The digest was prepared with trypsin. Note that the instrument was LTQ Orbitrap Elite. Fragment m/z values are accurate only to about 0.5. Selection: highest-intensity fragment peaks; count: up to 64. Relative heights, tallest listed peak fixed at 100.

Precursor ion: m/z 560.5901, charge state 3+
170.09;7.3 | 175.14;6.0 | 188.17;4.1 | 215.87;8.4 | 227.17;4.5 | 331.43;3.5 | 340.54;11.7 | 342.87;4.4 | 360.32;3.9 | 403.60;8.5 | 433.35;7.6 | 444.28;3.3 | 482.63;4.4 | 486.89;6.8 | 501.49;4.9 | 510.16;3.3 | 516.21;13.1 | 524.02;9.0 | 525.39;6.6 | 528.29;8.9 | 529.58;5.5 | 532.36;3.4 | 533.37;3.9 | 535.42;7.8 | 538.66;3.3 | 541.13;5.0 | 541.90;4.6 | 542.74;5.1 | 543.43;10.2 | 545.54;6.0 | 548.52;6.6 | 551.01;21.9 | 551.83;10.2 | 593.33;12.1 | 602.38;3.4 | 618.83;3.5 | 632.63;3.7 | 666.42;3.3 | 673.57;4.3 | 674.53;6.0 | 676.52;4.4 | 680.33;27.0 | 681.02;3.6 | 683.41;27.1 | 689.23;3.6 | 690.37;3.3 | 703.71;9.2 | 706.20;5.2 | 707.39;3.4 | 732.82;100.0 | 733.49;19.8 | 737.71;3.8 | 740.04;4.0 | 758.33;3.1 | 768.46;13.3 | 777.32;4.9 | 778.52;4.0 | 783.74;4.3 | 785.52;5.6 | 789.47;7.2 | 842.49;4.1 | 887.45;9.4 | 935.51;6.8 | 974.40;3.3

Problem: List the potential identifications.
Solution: {"[+57.0215]-SAVEKGEELSC[+57.0215]EER": "highly likely"}

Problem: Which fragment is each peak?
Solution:
- 175.14: y1+
- 188.17: a2+
- 340.54: y5++
- 433.35: y3+
- 593.33: y4+
- 618.83: y10++
- 680.33: y5+
- 683.41: y11++
- 732.82: y12++
- 758.33: b7+
- 768.46: y13++
- 887.45: b8+

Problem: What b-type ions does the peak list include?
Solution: b7 and b8.

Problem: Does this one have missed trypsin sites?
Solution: 1, on the C-terminal side of K5.